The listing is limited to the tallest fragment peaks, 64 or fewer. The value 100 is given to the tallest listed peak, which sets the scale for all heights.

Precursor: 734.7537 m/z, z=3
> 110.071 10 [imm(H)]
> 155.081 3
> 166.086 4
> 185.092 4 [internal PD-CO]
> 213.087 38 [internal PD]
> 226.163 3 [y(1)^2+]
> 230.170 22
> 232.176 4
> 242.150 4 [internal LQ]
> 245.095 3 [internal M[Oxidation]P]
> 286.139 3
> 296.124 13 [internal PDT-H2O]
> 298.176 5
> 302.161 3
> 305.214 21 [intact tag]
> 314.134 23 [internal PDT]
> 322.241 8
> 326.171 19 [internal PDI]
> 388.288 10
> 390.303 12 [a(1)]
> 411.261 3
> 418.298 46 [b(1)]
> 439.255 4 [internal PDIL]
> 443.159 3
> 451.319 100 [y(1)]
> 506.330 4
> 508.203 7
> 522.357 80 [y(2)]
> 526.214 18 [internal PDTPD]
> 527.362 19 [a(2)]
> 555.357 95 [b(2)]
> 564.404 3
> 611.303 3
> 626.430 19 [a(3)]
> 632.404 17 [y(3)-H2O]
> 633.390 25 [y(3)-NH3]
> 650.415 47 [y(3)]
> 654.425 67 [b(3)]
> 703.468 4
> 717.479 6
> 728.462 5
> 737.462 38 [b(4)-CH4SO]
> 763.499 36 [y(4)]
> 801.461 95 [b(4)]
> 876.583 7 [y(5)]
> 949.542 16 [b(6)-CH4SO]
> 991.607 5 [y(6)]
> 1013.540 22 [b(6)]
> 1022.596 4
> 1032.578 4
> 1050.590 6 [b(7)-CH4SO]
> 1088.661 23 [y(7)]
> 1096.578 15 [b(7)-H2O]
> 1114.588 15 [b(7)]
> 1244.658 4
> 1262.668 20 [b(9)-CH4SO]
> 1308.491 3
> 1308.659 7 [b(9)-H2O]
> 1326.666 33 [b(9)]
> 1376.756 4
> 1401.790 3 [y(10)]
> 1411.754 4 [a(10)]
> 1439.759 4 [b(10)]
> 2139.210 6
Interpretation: [TMTpro]-IHVM[Oxidation]PDTPDILQAK[TMTpro] 99%
Chemical formula: C86[13C]14H166N20[15N]4O28S | Theoretical neutral mass: 2201.2375 Da | Mass error: +0.8 ppm | Intensity explained: 89% | Backbone bonds with an ion: 12 of 13 | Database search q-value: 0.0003 | Taxon: Mus musculus | Observed mass: 2201.239 Da | Stretches of unproven order: P5-D6

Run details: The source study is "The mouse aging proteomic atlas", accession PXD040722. Biological source: Mus musculus. Conditions of this sample: strain: C57BL/6J; genotype: wild type; mixed in run: ages 6, 15, 24 and 30 months. The digest was prepared with trypsin. Measured on Orbitrap Fusion Lumos.